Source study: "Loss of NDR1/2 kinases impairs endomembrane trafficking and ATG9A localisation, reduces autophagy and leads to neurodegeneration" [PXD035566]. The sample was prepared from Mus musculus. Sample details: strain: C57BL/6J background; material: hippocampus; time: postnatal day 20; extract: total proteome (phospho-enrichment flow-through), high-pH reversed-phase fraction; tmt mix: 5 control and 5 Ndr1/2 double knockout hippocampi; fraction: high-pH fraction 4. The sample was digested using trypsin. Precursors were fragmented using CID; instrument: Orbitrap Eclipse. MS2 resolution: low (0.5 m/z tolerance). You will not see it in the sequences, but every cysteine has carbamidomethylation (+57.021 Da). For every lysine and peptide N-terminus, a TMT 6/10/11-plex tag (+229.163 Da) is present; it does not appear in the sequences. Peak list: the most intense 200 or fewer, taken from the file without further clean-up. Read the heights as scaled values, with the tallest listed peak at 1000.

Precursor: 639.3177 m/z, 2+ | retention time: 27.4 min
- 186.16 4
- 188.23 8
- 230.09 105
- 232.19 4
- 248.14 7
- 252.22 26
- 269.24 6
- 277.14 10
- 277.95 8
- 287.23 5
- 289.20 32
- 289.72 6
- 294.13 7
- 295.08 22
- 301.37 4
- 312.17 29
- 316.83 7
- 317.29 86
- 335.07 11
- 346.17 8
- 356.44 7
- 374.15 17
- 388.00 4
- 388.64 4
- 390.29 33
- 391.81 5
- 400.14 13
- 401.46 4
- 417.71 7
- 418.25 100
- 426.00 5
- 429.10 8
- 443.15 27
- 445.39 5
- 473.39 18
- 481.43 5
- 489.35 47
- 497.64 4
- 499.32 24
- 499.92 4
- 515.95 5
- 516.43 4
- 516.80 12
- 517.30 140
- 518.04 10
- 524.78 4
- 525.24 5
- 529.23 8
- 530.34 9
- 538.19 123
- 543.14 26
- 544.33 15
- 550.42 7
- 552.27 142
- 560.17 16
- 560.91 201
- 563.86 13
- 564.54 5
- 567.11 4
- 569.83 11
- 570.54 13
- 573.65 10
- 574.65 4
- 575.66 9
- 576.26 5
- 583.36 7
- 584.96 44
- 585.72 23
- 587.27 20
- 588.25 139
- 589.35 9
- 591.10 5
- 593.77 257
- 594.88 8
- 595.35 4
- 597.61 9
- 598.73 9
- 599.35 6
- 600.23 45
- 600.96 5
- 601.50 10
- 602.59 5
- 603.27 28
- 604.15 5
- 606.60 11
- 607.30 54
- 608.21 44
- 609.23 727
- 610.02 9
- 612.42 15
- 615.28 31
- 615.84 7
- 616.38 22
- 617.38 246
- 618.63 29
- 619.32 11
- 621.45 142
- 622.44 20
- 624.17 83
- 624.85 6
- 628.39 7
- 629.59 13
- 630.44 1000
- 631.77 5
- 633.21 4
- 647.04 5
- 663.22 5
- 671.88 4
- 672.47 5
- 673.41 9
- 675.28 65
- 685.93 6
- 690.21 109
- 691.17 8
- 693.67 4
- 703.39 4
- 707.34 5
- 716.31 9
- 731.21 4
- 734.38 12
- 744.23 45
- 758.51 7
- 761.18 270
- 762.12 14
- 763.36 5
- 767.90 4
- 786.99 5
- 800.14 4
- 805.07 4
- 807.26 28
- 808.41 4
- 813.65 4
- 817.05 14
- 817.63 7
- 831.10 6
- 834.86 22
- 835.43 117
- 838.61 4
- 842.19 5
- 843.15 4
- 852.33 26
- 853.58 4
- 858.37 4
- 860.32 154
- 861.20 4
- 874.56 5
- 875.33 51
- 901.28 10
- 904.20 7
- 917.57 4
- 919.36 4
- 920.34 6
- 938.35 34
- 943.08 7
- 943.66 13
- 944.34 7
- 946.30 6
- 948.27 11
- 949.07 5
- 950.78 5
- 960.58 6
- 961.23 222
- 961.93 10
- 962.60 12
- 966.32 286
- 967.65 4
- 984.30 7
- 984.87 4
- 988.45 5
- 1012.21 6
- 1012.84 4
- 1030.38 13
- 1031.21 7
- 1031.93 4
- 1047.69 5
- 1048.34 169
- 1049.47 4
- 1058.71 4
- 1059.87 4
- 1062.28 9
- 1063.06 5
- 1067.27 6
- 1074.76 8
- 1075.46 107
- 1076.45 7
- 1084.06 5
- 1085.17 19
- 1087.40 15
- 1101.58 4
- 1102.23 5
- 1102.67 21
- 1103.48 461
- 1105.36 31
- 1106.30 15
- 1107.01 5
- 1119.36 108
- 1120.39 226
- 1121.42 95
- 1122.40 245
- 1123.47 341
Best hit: STVASCMHR 99%
Modified residues: only the fixed ones | Monoisotopic mass: 1276.6219 Da | Precursor mass error: -0.8 ppm | Bond coverage: 8 of 8 | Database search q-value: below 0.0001
Assignments: a1+ = 289.20, y2-NH3+ = 295.08, y2+ = 312.17, b1+ = 317.29, a2+ = 390.29, b2+ = 418.25, y3+ = 443.15, a3+ = 489.35, b3-H2O+ = 499.32, b3+ = 517.30, b8++ = 552.27, b4+ = 588.25, b4+ M+1 = 589.35, y4+ = 603.27, y4+ M+1 = 604.15, parent-H2O++ = 630.44, b5+ = 675.28, y5+ = 690.21, y5+ M+1 = 691.17, y6-NH3+ = 744.23, y6+ = 761.18, y6+ M+1 = 762.12, b6+ = 835.43, y7+ = 860.32, y7+ M+1 = 861.20, a7+ = 938.35, y8+ = 961.23, b7+ = 966.32, a8+ = 1075.46, b8+ = 1103.48